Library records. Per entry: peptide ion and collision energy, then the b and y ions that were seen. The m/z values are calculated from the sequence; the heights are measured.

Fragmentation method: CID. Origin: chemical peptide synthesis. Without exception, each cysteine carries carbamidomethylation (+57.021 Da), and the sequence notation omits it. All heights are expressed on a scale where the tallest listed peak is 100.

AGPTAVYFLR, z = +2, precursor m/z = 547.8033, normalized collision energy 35
175.119 [2] (y1)
226.119 [1] (b3)
288.203 [4] (y2)
327.166 [3] (b4)
384.724 [1] (y6 2+)
398.203 [17] (b5)
435.248 [12] (y7 2+)
435.271 [12] (y3)
483.774 [100] (y8 2+)
497.272 [21] (b6)
512.285 [6] (y9 2+)
598.335 [36] (y4)
660.335 [8] (b7)
697.403 [46] (y5)
768.440 [17] (y6)
807.404 [4] (b8)
869.488 [4] (y7)
920.488 [5] (b9)
966.541 [1] (y8)
1023.562 [1] (y9)

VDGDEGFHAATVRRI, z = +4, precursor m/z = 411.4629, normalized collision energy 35
132.102 [1] (y1)
181.796 [1] (y4 3+)
215.103 [7] (b2)
215.478 [7] (y5 3+)
239.157 [1] (y6 3+)
272.124 [1] (b3)
272.190 [1] (y4 2+)
288.203 [1] (y2)
308.523 [1] (y8 3+)
322.714 [1] (y5 2+)
358.232 [1] (y6 2+)
376.553 [5] (y10 3+)
387.151 [1] (b4)
393.751 [2] (y7 2+)
419.567 [8] (y11 3+)
429.175 [1] (b8 2+)
444.304 [1] (y3)
457.909 [3] (y12 3+)
462.280 [3] (y8 2+)
464.693 [1] (b9 2+)
476.916 [100] (y13 3+)
504.583 [1] (b14 3+)
515.259 [96] (y14 3+)
535.815 [1] (y9 2+)
543.373 [1] (y4)
550.736 [1] (b11 2+)
564.325 [3] (y10 2+)
573.215 [1] (b6)
600.270 [1] (b12 2+)
628.847 [2] (y11 2+)
644.420 [1] (y5)
678.321 [1] (b13 2+)
686.360 [1] (y12 2+)
714.871 [1] (y13 2+)
715.457 [1] (y6)
720.284 [1] (b7)
786.494 [1] (y7)

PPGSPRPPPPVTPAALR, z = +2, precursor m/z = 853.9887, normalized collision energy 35
252.134 [1] (b3)
288.203 [1] (y2)
339.166 [5] (b4)
359.240 [1] (y3)
393.716 [1] (b8 2+)
430.277 [1] (y4)
436.219 [3] (b5)
442.243 [1] (b9 2+)
461.279 [3] (y9 2+)
490.769 [1] (b10 2+)
509.806 [2] (y10 2+)
527.330 [6] (y5)
540.303 [2] (b11 2+)
558.332 [8] (y11 2+)
590.827 [3] (b12 2+)
592.320 [24] (b6)
628.378 [3] (y6)
636.383 [2] (y12 2+)
639.354 [1] (b13 2+)
674.872 [7] (b14 2+)
684.909 [7] (y13 2+)
689.373 [3] (b7)
710.391 [11] (b15 2+)
727.446 [2] (y7)
728.425 [4] (y14 2+)
756.936 [22] (y15 2+)
766.933 [8] (b16 2+)
786.426 [2] (b8)
805.462 [12] (y16 2+)
824.499 [8] (y8)
883.478 [1] (b9)
921.552 [4] (y9)
980.531 [2] (b10)
1018.604 [8] (y10)
1079.600 [6] (b11)
1115.657 [100] (y11)
1180.647 [4] (b12)
1271.758 [1] (y12)
1277.700 [1] (b13)
1348.737 [3] (b14)
1368.811 [1] (y13)
1419.774 [2] (b15)
1512.865 [1] (y15)
1532.858 [15] (b16)

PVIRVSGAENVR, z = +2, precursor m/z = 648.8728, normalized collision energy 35
197.128 [14] (b2)
274.187 [11] (y2)
310.213 [13] (b3)
323.169 [7] (y6 2+)
355.221 [7] (b7 2+)
388.230 [70] (y3)
416.220 [1] (y8 2+)
455.261 [13] (b9 2+)
466.314 [59] (b4)
494.270 [14] (y9 2+)
512.283 [48] (b10 2+)
517.273 [21] (y4)
550.812 [15] (y10 2+)
561.817 [13] (b11 2+)
565.382 [26] (b5)
588.310 [12] (y5)
600.346 [11] (y11 2+)
645.331 [4] (y6)
652.414 [2] (b6)
709.436 [16] (b7)
732.363 [75] (y7)
780.473 [22] (b8)
831.432 [96] (y8)
909.515 [100] (b9)
987.533 [3] (y9)
1023.558 [46] (b10)
1100.617 [3] (y10)
1122.627 [57] (b11)

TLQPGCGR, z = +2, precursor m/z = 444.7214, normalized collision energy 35
175.119 [6] (y1)
215.139 [18] (b2)
225.100 [1] (y4 2+)
232.140 [1] (y2)
337.656 [54] (y6 2+)
343.198 [47] (b3)
392.171 [4] (y3)
440.250 [1] (b4)
449.193 [1] (y4)
497.272 [8] (b5)
546.245 [100] (y5)
657.302 [2] (b6)
674.304 [27] (y6)
714.324 [1] (b7)
787.388 [1] (y7)

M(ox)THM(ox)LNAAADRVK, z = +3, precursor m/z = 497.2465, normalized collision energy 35
147.113 [1] (y1)
201.645 [12] (y3 2+)
246.181 [2] (y2)
249.090 [9] (b2)
259.158 [5] (y4 2+)
267.096 [1] (b4 2+)
294.677 [10] (y5 2+)
323.638 [3] (b5 2+)
330.195 [25] (y6 2+)
365.714 [15] (y7 2+)
380.659 [25] (b6 2+)
386.149 [5] (b3)
402.282 [25] (y3)
416.178 [66] (b7 2+)
422.735 [8] (y8 2+)
451.697 [16] (b8 2+)
479.277 [9] (y9 2+)
487.215 [9] (b9 2+)
517.309 [25] (y4)
533.185 [2] (b4)
544.729 [5] (b10 2+)
552.795 [13] (y10 2+)
588.346 [100] (y5)
621.325 [70] (y11 2+)
622.779 [16] (b11 2+)
646.269 [6] (b5)
659.383 [42] (y6)
672.313 [31] (b12 2+)
730.421 [16] (y7)
760.312 [10] (b6)
831.349 [14] (b7)
844.464 [2] (y8)
902.386 [4] (b8)
957.548 [1] (y9)
973.423 [1] (b9)
1088.450 [3] (b10)
1104.583 [1] (y10)